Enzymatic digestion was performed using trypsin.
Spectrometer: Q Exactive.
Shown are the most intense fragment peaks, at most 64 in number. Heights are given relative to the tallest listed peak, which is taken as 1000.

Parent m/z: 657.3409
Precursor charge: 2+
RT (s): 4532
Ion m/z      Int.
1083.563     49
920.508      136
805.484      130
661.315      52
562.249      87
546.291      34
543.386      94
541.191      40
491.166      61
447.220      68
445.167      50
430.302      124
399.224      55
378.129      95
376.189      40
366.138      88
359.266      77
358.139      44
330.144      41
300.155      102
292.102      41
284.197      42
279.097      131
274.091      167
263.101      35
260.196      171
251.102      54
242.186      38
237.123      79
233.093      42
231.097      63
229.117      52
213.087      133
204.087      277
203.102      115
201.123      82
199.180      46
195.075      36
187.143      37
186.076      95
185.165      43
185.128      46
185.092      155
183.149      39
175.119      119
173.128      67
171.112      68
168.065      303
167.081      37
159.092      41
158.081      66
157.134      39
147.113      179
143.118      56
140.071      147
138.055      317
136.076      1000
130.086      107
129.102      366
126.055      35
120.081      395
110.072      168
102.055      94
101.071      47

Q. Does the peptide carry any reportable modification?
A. No modifications to list.

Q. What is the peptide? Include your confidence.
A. ETYDFDIAVLK (0.90)

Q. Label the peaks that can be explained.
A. 147.113 = y1; 260.196 = y2; 359.266 = y3; 430.302 = y4; 543.386 = y5; 805.484 = y7; 920.508 = y8; 1083.563 = y9; 231.097 = b2; 129.102 = y1-H2O; 130.086 = y1-NH3; 242.186 = y2-H2O; 213.087 = b2-H2O; 102.055 = a1; 203.102 = a2; 143.118 = int. AV-CO; 157.134 = int. IA-CO; 171.112 = int. AV; 185.128 = int. IA; 201.123 = int. DI-CO; 229.117 = int. DI; 251.102 = int. YD-CO; 263.101 = int. DF; 279.097 = int. YD; 284.197 = int. IAV; 300.155 = int. DIA; 376.189 = int. FDI; 378.129 = int. DFD; 399.224 = int. DIAV; 447.220 = int. FDIA; 541.191 = int. YDFD; 120.081 = imm. F; 136.076 = imm. Y